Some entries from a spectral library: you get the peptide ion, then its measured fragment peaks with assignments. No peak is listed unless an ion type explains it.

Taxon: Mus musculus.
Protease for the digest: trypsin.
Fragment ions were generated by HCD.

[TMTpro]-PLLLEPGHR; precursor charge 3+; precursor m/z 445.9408
870.563(7) b5
741.520(19) b4
708.379(25) y6
628.436(88) b3
600.441(8) a3
595.295(21) y5
577.284(7) y5-H2O
515.352(73) b2
487.357(15) a2
466.252(100) y4
449.225(8) y4-NH3
369.199(11) y3
305.214(31) tag ion
289.146(9) y5-H2O²⁺
233.630(26) y4²⁺
175.119(32) y1
Certainty: 99%

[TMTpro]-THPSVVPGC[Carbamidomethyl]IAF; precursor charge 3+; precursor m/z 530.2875
925.543(28) b6
712.388(15) b11²⁺
676.870(29) b10²⁺
620.327(100) b9²⁺
540.313(18) b8²⁺
463.275(48) b6²⁺
428.196(4) internal PGC[Carbamidomethyl]I
413.741(5) b5²⁺
315.112(16) internal PGC[Carbamidomethyl]
237.123(23) y2
166.086(63) y1
120.081(64) F immonium
Certainty: 99%

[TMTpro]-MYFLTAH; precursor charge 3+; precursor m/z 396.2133
746.387(7) b3
718.392(4) a3
599.318(34) b2
588.314(4) y5
571.324(11) a2
441.246(13) y4
436.255(61) b1
423.235(4) y4-H2O
408.260(17) a1
328.161(16) y3
310.151(2) y3-H2O
305.214(13) tag ion
261.160(2) internal FL
233.165(5) internal FL-CO
227.114(21) y2
209.103(6) y2-H2O
156.077(84) y1
136.076(65) Y immonium
120.081(100) F immonium
Certainty: 99%

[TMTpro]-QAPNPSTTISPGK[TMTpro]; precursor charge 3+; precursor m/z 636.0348
1101.585(10) b8
1083.575(16) b8-H2O
899.490(14) b6
805.509(8) y5
715.406(100) b4
692.426(93) y4
605.395(86) y3
508.341(27) y2
504.311(36) b2
451.320(37) y1
433.273(15) b1
305.213(11) tag ion
303.201(26) y3²⁺
185.092(10) internal PS
157.097(12) internal PS-CO
Certainty: 99%